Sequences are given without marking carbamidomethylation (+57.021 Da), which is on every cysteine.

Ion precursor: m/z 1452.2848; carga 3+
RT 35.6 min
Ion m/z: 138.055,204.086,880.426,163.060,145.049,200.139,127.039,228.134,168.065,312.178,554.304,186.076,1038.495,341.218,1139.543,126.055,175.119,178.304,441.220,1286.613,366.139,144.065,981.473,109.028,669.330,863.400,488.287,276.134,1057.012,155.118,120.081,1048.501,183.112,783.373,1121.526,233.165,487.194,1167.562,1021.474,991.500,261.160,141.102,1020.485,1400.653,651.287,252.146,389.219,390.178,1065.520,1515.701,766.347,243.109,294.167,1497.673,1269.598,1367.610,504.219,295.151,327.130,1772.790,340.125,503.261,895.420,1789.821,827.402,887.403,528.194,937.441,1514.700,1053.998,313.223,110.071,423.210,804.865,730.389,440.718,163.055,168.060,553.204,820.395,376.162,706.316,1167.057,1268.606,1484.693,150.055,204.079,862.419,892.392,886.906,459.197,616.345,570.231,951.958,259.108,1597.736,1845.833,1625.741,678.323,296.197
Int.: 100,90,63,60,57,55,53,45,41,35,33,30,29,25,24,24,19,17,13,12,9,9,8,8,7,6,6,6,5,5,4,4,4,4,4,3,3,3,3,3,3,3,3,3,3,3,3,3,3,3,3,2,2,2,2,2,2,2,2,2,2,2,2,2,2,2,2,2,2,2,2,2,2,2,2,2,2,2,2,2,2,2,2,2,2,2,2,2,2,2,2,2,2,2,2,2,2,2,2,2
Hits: {"NIIFQNNFTGTPNDIEHR with an N-glycan of about 2223 Da, composition not settled, taking the precursor as the M+2 isotope peak": 0.90}
Neutral mass: 4353.833 Da
Peak assignments:
175.12: y1
312.18: y2
441.22: y3
554.30: y4
669.33: y5
783.37: y6
880.43: y7
440.72: y7++
981.47: y8
1038.50: y9
1139.54: y10
1286.61: y11
1400.65: y12
1514.70: y13
1789.82: y15
895.42: y15++
951.96: y16++
228.13: b2
341.22: b3
488.29: b4
616.35: b5
730.39: b6
991.50: b8
294.17: y2-H2O
295.15: y2-NH3
423.21: y3-H2O
766.35: y6-NH3
862.42: y7-H2O
863.40: y7-NH3
1020.49: y9-H2O
1021.47: y9-NH3
1121.53: y10-H2O
1268.61: y11-H2O
1497.67: y13-NH3
1625.74: y14-NH3
1772.79: y15-NH3
886.91: y15-NH3++
827.40: b7-NH3
200.14: a2
313.22: a3
138.06: HexNAc fragment oxonium
144.07: HexNAc fragment oxonium
168.07: HexNAc-2H2O oxonium
186.08: HexNAc-H2O oxonium
204.09: HexNAc oxonium
366.14: HexHexNAc oxonium
528.19: Hex2HexNAc oxonium
1065.52: Y0++
1167.06: Y1++
233.17: internal IF-CO
243.11: internal QN
261.16: internal IF
276.13: internal FQ
327.13: internal PND
376.16: internal NNF
389.22: internal IFQ
390.18: internal FQN
503.26: internal IFQN
504.22: internal FQNN
706.32: internal PNDIEH
110.07: imm H
120.08: imm F
887.40: y15-NH3++ iso1
1167.56: Y1++ iso1
1269.60: y11-H2O iso1
1515.70: y13 iso1

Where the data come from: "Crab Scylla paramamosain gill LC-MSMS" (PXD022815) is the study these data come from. The sample is from Scylla paramamosain. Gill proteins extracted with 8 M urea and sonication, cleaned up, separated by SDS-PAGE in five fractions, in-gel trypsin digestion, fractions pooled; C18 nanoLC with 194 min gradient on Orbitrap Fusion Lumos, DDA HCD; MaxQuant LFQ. Cleavage enzyme: trypsin. MS2 spectra: HCD, acquired on Orbitrap Fusion Lumos.